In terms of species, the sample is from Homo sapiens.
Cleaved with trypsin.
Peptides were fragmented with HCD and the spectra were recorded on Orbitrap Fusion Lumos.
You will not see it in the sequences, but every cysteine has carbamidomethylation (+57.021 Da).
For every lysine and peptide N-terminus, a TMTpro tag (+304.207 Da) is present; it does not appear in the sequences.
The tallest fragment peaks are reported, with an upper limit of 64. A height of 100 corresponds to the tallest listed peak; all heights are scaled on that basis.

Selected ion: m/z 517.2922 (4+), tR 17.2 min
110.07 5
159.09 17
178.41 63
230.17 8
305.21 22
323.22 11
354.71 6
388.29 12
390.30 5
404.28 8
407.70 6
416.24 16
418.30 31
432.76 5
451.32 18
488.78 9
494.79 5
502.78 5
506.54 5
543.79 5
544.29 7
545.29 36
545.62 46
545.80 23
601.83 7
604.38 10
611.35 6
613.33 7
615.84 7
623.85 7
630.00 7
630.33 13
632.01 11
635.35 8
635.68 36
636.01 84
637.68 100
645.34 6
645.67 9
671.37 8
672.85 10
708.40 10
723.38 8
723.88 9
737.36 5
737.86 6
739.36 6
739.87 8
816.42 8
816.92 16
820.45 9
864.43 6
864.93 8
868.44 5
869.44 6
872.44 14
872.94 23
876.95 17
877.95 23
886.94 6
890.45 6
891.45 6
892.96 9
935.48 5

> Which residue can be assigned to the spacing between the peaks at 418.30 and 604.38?
Spacing 186.08 -> tryptophan (W), residue mass 186.08.

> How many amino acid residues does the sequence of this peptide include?
Length: 11 residues.

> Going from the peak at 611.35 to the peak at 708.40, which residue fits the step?
The separation is 97.05, consistent with proline (P) at residue mass 97.05.

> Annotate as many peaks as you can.
y1 = 451.32 | y2 = 611.35 | y3 = 708.40 | y3^2 = 354.71 | y4^2 = 432.76 | y6^2 = 545.80 | y7^2 = 623.85 | y7^3 = 416.24 | b1 = 418.30 | b2 = 604.38 | b4 = 820.45 | b5^2 = 488.78 | b7^2 = 601.83 | y8-NH3^2 = 672.85 | y9-NH3^2 = 723.38 | y10-NH3^2 = 816.42 | b8-NH3^2 = 671.37 | a1 = 390.30 | Imm-W = 159.09 | intact tag = 305.21 | y9-NH3^2 M+1 = 723.88 | y10-NH3^2 M+1 = 816.92

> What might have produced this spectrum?
IWTDRPERPCK
Assignment confidence: very high

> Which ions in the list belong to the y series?
y1, y2, y3, y4, y6 and y7.